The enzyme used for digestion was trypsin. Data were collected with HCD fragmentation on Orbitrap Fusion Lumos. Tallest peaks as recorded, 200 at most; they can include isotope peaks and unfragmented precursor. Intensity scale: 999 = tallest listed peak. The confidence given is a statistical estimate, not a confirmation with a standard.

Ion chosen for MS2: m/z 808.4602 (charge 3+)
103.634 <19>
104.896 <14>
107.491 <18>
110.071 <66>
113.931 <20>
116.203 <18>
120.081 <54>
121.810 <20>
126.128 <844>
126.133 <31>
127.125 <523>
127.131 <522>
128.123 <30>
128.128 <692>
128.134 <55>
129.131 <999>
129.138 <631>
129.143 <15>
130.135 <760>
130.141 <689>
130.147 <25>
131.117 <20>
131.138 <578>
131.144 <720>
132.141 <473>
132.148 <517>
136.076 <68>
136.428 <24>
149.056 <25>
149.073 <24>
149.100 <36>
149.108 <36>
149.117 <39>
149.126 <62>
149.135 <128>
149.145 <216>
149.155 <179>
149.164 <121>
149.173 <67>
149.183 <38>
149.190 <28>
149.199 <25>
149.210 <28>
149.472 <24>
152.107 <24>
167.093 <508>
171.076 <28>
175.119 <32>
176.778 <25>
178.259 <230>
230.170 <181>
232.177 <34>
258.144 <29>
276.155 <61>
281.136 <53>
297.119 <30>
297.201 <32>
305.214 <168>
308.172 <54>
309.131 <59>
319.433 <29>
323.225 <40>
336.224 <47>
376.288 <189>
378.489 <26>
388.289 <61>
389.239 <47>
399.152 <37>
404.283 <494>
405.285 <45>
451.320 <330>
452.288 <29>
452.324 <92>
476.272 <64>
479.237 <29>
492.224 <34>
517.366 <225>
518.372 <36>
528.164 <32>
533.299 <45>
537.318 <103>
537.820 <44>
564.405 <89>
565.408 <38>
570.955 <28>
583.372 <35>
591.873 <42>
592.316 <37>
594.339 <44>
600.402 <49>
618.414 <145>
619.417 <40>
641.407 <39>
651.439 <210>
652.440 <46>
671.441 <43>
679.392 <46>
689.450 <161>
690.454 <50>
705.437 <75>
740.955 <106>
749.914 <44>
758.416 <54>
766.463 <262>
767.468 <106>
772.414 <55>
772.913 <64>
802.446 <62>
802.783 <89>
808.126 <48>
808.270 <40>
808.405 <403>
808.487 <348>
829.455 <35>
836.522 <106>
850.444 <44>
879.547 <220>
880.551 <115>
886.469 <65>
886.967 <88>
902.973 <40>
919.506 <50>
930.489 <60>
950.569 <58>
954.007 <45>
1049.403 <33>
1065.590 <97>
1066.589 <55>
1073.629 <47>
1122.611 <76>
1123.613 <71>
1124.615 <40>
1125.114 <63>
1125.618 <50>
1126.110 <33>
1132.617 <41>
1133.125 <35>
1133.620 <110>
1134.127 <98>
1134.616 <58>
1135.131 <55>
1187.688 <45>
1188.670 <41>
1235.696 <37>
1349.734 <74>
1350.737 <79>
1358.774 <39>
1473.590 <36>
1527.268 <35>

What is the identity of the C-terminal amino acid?
Lysine, i.e. K.

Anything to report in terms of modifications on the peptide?
Yes. The peptide carries the following: a TMTpro tag on the N-terminus and a TMTpro tag on K16.

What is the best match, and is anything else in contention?
[TMTpro]-VITAFNDDLNHLDSLK[TMTpro], probability 90%

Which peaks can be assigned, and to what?
110.071 is imm. H | 120.081 is imm. F | 126.128 is tag reporter | 126.133 is tag reporter | 127.125 is tag reporter | 127.131 is tag reporter | 128.123 is tag reporter | 128.128 is tag reporter | 128.134 is tag reporter | 129.131 is tag reporter | 129.138 is tag reporter | 129.143 is tag reporter | 130.135 is tag reporter | 130.141 is tag reporter | 130.147 is tag reporter | 131.138 is tag reporter | 131.144 is tag reporter | 132.141 is tag reporter | 132.148 is tag reporter | 305.214 is whole tag | 376.288 is a1 | 404.283 is b1 | 405.285 is b1 iso1 | 451.320 is y1 | 452.324 is y1 iso1 | 517.366 is b2 | 518.372 is b2 iso1 | 564.405 is y2 | 565.408 is y2 iso1 | 600.402 is b3-H2O | 618.414 is b3 | 619.417 is b3 iso1 | 651.439 is y3 | 652.440 is y3 iso1 | 671.441 is b4-H2O | 689.450 is b4 | 690.454 is b4 iso1 | 766.463 is y4 | 767.468 is y4 iso1 | 772.913 is b11^2+ | 802.446 is p-H2O^3+ | 802.783 is p-H2O^3+ iso1 | 829.455 is b12^2+ | 836.522 is b5 | 879.547 is y5 | 880.551 is y5 iso1 | 886.967 is b13^2+ | 930.489 is b14^2+ | 950.569 is b6 | 954.007 is y14^2+ | 1065.590 is b7 | 1066.589 is b7 iso1 | 1358.774 is y9

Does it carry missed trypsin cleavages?
Missed cleavages: none.

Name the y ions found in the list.
y1, y2, y3, y4, y5, y9 and y14.